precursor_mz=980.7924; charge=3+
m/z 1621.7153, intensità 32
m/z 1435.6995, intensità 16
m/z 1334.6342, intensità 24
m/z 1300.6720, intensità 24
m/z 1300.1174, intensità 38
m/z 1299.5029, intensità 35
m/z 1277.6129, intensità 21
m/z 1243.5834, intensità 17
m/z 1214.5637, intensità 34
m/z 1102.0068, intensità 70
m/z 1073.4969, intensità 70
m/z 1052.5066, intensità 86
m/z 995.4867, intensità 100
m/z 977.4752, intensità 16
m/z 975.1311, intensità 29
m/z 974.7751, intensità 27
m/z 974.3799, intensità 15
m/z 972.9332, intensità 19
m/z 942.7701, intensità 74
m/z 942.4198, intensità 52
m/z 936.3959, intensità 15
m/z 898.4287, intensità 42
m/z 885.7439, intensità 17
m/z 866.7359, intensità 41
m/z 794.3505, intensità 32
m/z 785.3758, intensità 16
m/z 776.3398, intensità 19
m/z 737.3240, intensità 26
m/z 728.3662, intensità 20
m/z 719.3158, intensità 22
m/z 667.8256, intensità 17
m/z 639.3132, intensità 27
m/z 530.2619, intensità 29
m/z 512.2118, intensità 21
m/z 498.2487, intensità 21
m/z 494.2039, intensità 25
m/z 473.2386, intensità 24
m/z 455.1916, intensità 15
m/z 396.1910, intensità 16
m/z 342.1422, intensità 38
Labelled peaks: y5 (473.2386), y6 (530.2619), y8 (728.3662), y9 (785.3758), y10 (898.4287), y11 (995.4867), y11^2 (498.2487), y12 (1052.5066), y14 (1277.6129), y14^2 (639.3132), y15 (1334.6342), y15^2 (667.8256), y16 (1435.6995), y27^2 (1243.5834), y28^2 (1300.1174), y31^3 (942.7701), b5 (342.1422), b6 (455.1916), b7 (512.2118), b9 (737.3240), b10 (794.3505), y11-H2O (977.4752), b7-H2O (494.2039), b9-H2O (719.3158), b10-H2O (776.3398), b21-NH3^2 (936.3959), p-H2O^3 (974.7751), p-NH3^3 (975.1311), internal P(+15.99)GPQ (396.1910)
Best hit: GGP(+15.99)GGP(+15.99)GPQGP(+15.99)P(+15.99)GKNGETGPQGPP(+15.99)GPTGPGGDK, moderate, 70%
Precursor neutral mass: 2939.355 Da

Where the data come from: Material from Homo sapiens was analysed. Sample conditions: material: kidney biopsy, formalin-fixed paraffin-embedded; clinical group: focal segmental glomerulosclerosis (children). Peptides were generated by digestion with trypsin. Fragment spectra were generated by HCD and measured on Q Exactive HF.